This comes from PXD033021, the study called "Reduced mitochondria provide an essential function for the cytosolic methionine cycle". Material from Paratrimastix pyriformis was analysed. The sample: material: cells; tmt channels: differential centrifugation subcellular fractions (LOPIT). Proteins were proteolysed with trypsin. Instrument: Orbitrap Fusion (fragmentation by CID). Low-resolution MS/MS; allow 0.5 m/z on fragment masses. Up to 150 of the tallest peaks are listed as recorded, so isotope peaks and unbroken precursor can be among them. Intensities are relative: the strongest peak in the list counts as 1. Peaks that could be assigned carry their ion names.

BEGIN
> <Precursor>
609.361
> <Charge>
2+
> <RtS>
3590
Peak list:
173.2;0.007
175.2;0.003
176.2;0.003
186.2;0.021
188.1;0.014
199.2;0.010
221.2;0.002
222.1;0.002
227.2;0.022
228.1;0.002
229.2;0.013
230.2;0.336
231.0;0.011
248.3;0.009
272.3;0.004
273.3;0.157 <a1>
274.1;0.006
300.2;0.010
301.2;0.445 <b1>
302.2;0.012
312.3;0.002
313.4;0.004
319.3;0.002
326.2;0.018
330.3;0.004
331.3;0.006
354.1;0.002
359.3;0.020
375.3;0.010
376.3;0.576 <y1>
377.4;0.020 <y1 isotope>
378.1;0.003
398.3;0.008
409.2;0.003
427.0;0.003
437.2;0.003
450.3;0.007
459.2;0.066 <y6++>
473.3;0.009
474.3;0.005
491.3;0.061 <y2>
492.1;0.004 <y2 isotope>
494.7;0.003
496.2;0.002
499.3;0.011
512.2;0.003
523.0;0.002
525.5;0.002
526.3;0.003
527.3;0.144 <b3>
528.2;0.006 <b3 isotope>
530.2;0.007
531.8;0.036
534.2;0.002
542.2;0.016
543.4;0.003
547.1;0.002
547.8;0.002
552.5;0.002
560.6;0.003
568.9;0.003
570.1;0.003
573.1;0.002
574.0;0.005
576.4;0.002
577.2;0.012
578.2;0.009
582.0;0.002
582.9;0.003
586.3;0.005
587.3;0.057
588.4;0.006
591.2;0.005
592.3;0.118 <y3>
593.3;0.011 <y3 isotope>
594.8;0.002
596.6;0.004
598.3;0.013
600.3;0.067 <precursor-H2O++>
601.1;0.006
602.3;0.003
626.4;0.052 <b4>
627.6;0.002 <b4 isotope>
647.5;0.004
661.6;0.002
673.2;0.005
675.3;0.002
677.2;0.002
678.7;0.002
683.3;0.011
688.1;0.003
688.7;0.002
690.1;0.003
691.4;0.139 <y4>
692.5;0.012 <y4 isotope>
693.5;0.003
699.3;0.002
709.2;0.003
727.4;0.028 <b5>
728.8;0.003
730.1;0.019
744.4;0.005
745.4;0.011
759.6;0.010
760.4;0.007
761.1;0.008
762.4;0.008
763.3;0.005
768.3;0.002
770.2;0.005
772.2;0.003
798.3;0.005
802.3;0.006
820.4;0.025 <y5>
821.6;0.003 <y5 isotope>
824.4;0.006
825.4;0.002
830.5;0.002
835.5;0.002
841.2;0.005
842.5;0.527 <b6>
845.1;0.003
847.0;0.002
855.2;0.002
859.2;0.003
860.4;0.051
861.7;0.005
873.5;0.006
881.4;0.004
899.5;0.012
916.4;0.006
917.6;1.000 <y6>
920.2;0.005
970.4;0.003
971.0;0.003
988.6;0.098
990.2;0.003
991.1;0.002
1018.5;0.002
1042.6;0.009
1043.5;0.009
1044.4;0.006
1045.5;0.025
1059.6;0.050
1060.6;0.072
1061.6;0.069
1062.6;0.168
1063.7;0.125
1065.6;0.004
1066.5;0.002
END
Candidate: [TMT6plex]-APEVTDK[TMT6plex], probability 0.99
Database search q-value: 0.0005
Organism: Paratrimastix pyriformis